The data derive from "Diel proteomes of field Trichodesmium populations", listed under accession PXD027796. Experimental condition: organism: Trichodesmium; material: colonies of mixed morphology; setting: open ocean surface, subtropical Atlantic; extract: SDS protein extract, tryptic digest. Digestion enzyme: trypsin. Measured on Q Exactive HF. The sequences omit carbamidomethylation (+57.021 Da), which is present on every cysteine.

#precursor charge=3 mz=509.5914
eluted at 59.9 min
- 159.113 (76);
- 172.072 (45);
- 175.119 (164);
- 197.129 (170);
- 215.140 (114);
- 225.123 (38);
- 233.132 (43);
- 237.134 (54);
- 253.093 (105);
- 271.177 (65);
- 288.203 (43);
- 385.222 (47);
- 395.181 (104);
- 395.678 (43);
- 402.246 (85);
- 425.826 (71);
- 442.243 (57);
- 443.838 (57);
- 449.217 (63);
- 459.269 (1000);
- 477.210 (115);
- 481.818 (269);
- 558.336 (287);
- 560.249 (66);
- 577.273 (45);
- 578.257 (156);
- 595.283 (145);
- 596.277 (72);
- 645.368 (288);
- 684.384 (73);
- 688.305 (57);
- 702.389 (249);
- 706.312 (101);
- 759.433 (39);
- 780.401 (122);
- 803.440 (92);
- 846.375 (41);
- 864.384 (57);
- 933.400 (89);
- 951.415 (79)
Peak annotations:
175.119,y1
288.203,y2
402.246,y3
459.269,y4
558.336,y5
645.368,y6
702.389,y7
803.440,y8
271.177,y2-17
385.222,y3-17
442.243,y4-17
684.384,y7-18
225.123,b2-18
477.210,b4-18
578.257,b5-18
706.312,b6-18
864.384,b8-18
951.415,b9-18
215.140,a2
172.072,internal GN
253.093,internal DH
Call: EIDHTQTGSVGNLR (0.99)
Mods: none | Monoisotopic mass: 1525.7485 Da | Precursor error: +2.5 ppm | Matched intensity: 67% | Bond coverage: 8 of 13 | Residues whose order the peaks leave open: E1-Q6